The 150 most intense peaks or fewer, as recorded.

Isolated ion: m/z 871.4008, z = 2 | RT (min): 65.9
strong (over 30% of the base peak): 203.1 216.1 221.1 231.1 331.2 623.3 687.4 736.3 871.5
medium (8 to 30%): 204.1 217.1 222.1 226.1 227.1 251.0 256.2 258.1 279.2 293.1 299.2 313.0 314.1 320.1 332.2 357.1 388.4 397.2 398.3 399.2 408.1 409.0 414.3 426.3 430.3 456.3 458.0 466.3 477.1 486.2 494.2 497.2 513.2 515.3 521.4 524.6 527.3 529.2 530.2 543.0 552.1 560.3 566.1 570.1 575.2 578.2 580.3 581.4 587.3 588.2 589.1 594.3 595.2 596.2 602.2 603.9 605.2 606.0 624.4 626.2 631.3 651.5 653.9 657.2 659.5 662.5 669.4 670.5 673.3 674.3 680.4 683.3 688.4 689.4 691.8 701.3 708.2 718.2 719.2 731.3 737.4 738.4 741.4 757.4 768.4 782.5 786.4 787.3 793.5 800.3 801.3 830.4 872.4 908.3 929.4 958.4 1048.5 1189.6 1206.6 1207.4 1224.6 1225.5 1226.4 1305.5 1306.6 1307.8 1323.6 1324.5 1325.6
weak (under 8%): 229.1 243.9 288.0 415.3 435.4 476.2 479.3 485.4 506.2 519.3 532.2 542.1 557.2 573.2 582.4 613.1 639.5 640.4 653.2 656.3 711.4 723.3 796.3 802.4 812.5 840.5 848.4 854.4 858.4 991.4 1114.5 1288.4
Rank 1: SQDYEIGDGTTGVVVMA
Estimated confidence: very high
Modifications: none
Calculated monoisotopic mass: 1740.7876 Da
Share of listed intensity explained: 28%
Bonds covered: 10 of 16
Observed mass: 1740.787 Da
Residues whose order the peaks leave open: S1-Q2, G9-G12, M16-A17
Peak assignments:
* 221.1 = y2
* 203.1 = y2-H2O
* 331.2 = b3
* 623.3 = b5
* 216.1 = b2
* 736.3 = b6
* 605.2 = b5-H2O
* 1224.6 = b12
* 1206.6 = b12-H2O
* 1323.6 = b13
* 737.4 = b6 M+1
* 494.2 = b4
* 466.3 = a4
* 1225.5 = b12 M+1
* 1048.5 = b10-H2O
* 1207.4 = b12-H2O M+1
* 908.3 = b8
* 595.2 = a5
* 1306.6 = b13-NH3
* 314.1 = b3-NH3
* 477.1 = b4-NH3
* 793.5 = b7
* 476.2 = b4-H2O

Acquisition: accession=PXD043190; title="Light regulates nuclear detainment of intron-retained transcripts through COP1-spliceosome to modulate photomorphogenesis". The origin of the sample is Arabidopsis thaliana. Recorded for this sample: genotype: DCS5 overexpression (YFP tag); treatment: immunoprecipitation bait DCS5 (YFP tag). Digestion was done with trypsin. The fragmentation method was HCD, and the measurements were made on Orbitrap Fusion. Fragment tolerance: 0.5 m/z.